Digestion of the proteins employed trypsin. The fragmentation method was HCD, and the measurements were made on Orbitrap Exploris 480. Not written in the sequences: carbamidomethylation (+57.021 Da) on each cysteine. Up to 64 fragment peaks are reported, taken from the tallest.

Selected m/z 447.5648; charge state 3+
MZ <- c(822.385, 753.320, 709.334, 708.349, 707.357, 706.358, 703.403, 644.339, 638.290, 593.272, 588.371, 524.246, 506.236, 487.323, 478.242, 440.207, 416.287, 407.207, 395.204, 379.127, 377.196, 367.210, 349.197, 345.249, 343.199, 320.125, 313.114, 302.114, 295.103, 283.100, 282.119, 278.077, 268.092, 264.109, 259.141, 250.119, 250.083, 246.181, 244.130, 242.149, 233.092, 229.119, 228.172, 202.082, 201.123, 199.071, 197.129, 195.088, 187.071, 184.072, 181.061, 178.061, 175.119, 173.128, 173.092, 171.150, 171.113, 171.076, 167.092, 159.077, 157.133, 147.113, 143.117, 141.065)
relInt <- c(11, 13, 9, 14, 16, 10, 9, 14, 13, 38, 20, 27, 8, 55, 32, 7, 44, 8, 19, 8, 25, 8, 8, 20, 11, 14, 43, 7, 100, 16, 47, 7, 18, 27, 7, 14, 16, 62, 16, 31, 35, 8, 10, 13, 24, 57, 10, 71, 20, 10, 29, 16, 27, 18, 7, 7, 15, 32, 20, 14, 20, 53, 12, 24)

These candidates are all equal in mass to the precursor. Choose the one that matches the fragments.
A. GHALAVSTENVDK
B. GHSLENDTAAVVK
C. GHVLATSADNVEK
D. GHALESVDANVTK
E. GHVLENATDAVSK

Choice B, GHSLENDTAAVVK.

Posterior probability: 0.99
Marked peaks: 147.113: y1, 167.092: a2, 173.128: y3^2, 195.088: b2, 228.172: y2-18, 242.149: internal-AAV, 244.130: internal-TAA, 246.181: y2, 264.109: b3-18, 282.119: b3, 343.199: y7-18^2, 345.249: y3, 367.210: a4, 377.196: b4-18, 395.204: b4, 416.287: y4, 487.323: y5, 506.236: b5-18, 524.246: b5, 588.371: y6, 638.290: b6, 703.403: y7, 753.320: b7